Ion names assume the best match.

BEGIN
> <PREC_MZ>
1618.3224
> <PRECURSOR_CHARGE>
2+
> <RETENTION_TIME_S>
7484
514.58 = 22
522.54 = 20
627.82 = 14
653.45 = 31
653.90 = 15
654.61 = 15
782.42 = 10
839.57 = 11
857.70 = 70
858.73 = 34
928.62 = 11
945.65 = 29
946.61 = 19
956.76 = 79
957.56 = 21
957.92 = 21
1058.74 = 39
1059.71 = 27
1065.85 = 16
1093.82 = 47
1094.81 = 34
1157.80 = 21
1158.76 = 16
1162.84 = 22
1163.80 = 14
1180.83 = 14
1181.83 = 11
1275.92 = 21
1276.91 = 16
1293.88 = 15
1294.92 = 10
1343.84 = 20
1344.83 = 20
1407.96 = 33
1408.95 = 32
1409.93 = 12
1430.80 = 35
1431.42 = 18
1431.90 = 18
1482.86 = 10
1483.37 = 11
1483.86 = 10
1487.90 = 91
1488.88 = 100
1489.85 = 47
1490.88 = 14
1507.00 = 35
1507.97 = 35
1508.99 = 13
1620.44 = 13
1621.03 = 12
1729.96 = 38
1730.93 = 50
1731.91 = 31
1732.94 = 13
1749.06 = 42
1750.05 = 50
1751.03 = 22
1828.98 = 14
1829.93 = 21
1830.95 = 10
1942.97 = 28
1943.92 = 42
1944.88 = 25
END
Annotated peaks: 522.54 (y4+), 653.45 (y5+ +M), 782.42 (y6+ +E), 945.65 (y7+ +Y), 1058.74 (y8+ +L), 1157.80 (y9+ +V), 1343.84 (y10+ +W), 1430.80 (y11+ +S), 1487.90 (y12+ +G), 1729.96 (y14+ +LE), 1828.98 (y15+ +V), 514.58 (b2+ +[+229.1629]-FH), 857.70 (b5+ +LTE), 956.76 (b6+ +V), 1093.82 (b7+ +H), 1180.83 (b8+ +S), 1293.88 (b9+ +L), 1407.96 (b10+ +N), 1507.00 (b11+ +V), 1749.06 (b13+ +LE), 928.62 (y7-NH3+), 839.57 (b5-H2O+), 1162.84 (b8-H2O+), 1275.92 (b9-H2O+), 1065.85 (a7+), 858.73 (b5+ isotope), 946.61 (y7+ isotope), 957.56 (b6+ isotope), 1059.71 (y8+ isotope), 1094.81 (b7+ isotope), 1158.76 (y9+ isotope), 1163.80 (b8-H2O+ isotope), 1181.83 (b8+ isotope), 1276.91 (b9-H2O+ isotope), 1294.92 (b9+ isotope), 1344.83 (y10+ isotope), 1408.95 (b10+ isotope), 1507.97 (b11+ isotope), 1730.93 (y14+ isotope), 1750.05 (b13+ isotope)
Top candidate: [+229.1629]-FHLTEVHSLNVLEGSWVLYEMPSYR
Confidence: 0.99
Alternative assignments: n/a
Formula: C147[13C]4H224N35[15N]O41S; Mass error: -2.2 ppm; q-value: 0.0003; Measured neutral mass: 3234.630 Da; Residues the ladder does not order: F1-H2, L3-E5, L12-E13, P22-R25

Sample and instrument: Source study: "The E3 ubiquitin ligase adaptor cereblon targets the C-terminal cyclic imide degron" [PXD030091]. The study's record names Homo sapiens and Bos taurus. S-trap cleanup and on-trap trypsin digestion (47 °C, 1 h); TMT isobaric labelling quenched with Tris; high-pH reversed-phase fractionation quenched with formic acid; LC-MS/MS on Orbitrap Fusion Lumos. The sample: material: eye lens; extract: tryptic peptides, high-pH reversed-phase fraction; fraction: 4. Proteins were cut into peptides with trypsin. Fragmentation was carried out by CID, with Orbitrap Fusion Lumos as the instrument. Fragment tolerance: 0.5 m/z.